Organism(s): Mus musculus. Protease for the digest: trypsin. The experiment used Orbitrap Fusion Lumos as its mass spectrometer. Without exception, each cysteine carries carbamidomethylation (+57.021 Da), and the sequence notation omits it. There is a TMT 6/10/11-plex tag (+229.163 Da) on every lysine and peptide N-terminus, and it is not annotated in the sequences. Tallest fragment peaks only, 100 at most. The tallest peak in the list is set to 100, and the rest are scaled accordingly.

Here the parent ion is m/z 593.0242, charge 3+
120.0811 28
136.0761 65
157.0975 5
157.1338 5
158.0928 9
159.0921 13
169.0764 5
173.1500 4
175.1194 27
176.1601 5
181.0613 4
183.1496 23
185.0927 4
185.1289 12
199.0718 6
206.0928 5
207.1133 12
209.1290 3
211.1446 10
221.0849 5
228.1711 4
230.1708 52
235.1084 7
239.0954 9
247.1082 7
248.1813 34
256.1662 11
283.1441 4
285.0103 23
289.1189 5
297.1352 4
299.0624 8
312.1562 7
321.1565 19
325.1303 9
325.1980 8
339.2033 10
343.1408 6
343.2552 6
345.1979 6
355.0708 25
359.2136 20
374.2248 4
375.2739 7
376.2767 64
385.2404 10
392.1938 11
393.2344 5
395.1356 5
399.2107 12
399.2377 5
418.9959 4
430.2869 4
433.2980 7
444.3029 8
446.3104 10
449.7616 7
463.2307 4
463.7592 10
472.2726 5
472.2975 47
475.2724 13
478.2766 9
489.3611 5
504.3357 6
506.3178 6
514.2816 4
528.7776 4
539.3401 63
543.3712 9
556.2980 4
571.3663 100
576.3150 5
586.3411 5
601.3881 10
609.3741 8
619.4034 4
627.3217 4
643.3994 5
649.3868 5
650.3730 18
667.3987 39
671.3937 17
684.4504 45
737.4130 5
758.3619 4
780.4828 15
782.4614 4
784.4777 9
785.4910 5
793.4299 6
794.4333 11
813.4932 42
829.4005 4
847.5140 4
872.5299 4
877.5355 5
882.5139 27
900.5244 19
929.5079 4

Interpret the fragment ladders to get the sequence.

Precursor record: m/z 593.0242 | charge 3+ | neutral mass 1776.051 Da.

In the y series, reading runs from the C-terminus and begins at water plus a proton (19.018):
y1 376.2767: +357.2589 = K(+229.16)
y2 539.3401: +163.0634 = Y
y3 667.3987: +128.0586 = Q
y4 780.4828: +113.0841 = L/I
y5 877.5355: +97.0527 = P
Beyond the last y ion, up to the whole peptide (MH+): 899.52 = an open gap

The b series goes from the N-terminus, and its starting value is a proton (1.007):
b1 359.2136: +358.2063 = E with the terminal +229.16
b2 472.2975: +113.0839 = L/I
b3 571.3663: +99.0688 = V
b4 684.4504: +113.0841 = L/I
b5 813.4932: +129.0428 = E
b6 900.5244: +87.0312 = S

For the matched peptide, ELVIESPLQYK, the calculated mass is 1776.044 Da. The mass differences alone cannot distinguish L from I.

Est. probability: 0.99
Explained peaks:
imm. Y: 136.0761
int. SP-CO: 157.0975
int. PL-CO: 183.1496
int. SP: 185.0927
int. PL: 211.1446
whole tag: 230.1708
int. PLQ: 339.2033
b1: 359.2136
y1: 376.2767
a2: 444.3029
b2: 472.2975
y2: 539.3401
a3: 543.3712
b3: 571.3663
y3-H2O: 649.3868
y3-NH3: 650.3730
y3: 667.3987
b4: 684.4504
y4: 780.4828
b5: 813.4932
a6: 872.5299
y5: 877.5355
b6-H2O: 882.5139
b6: 900.5244